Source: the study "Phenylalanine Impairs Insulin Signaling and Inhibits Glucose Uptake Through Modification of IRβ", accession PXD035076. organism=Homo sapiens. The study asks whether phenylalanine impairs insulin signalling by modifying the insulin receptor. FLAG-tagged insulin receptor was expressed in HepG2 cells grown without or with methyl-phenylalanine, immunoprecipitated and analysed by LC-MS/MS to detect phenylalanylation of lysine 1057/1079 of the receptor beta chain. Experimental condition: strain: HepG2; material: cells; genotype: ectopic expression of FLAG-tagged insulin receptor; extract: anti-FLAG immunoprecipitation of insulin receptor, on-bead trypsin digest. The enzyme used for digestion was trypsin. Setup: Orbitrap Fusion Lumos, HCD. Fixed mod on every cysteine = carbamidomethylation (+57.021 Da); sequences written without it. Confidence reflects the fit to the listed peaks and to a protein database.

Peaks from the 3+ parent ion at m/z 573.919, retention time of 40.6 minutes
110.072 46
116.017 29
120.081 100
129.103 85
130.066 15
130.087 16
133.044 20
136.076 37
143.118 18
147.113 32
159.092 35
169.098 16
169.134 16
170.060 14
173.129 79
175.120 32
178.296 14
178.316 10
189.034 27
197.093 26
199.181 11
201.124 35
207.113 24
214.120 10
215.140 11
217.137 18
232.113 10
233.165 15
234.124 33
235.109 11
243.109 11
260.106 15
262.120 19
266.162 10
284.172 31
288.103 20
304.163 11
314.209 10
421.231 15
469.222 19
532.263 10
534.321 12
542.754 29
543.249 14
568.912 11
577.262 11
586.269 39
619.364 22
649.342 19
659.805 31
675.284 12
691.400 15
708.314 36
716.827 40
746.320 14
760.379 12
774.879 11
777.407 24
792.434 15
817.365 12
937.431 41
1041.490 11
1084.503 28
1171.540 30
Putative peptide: (fo)-CVNFSFCQDLHHK
Chance of being right: 90%
Elemental formula: C74H106N22O22S2
Calculated mass: 1718.7293 Da
Backbone bonds with an ion: 12 of 12
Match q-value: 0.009
Species: Homo sapiens
Measured neutral mass: 1718.735 Da
Stretches of unproven order: none
Peak annotations:
* 110.072 = Imm-H
* 120.081 = Imm-F
* 129.103 = y1-H2O
* 130.087 = y1-NH3
* 133.044 = Imm-C(cam)
* 147.113 = y1
* 189.034 = b1
* 207.113 = internal-FS-CO
* 214.120 = internal-VN
* 234.124 = internal-NF-CO
* 235.109 = internal-FS
* 260.106 = a2
* 262.120 = internal-NF
* 266.162 = y2-H2O
* 284.172 = y2
* 288.103 = b2
* 421.231 = y3
* 469.222 = y7++
* 534.321 = y4
* 542.754 = y8++
* 577.262 = y9-H2O++
* 586.269 = y9++
* 649.342 = y5
* 659.805 = y10++
* 708.314 = y11-NH3++
* 716.827 = y11++
* 760.379 = y6-NH3
* 777.407 = y6
* 937.431 = y7
* 1084.503 = y8
* 1171.540 = y9